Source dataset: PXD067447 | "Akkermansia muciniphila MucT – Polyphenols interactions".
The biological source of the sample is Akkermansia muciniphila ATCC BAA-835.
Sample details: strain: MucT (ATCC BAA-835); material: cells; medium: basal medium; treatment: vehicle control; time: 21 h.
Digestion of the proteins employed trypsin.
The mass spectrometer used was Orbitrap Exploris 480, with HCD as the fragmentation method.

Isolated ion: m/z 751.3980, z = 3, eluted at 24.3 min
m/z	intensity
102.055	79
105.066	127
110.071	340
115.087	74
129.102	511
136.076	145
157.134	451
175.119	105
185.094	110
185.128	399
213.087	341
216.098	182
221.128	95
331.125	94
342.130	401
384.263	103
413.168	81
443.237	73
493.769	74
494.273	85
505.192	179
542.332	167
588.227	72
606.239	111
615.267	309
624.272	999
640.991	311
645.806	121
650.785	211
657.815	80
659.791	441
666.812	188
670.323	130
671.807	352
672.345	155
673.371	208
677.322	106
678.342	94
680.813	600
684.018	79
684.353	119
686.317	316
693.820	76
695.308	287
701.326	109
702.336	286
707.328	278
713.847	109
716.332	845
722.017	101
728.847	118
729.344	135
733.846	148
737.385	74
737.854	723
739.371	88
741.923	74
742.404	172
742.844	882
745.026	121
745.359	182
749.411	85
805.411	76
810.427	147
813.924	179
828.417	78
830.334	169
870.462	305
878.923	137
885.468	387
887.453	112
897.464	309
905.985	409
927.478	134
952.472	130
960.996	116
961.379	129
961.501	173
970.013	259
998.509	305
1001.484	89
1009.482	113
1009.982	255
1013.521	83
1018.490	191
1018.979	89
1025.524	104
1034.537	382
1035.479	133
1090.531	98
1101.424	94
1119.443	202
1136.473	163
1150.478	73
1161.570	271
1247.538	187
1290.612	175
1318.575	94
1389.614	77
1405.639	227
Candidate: ALEQALENIEKQPGYRHQK
ID confidence: 0.90
Other possibilities: -
PTMs: none
Elemental formula: C98H158N30O31
Theoretical neutral mass: 2251.1709 Da
Error: +0.6 ppm
Matched intensity: 24%
Bonds covered: 8 of 18
Protein's organism: Akkermansia muciniphila
Measured neutral mass: 2251.172 Da
Residues the ladder does not order: A1-L2, N8-K11, P13-K19
Fragment assignments: y7 at 885.468, y7++ at 443.237, y8 at 1013.521, y12++ at 749.411, y13++ at 813.924, y14++ at 870.462, y15++ at 905.985, y16++ at 970.013, y17++ at 1034.537, b2 at 185.128, b12++ at 684.353, y1-H2O at 129.102, y13-NH3++ at 805.411, y15-NH3++ at 897.464, y16-H2O++ at 960.996, y16-NH3++ at 961.501, y17-H2O++ at 1025.524, b7-H2O at 737.385, a2 at 157.134, immonium E at 102.055, immonium H at 110.071, immonium Y at 136.076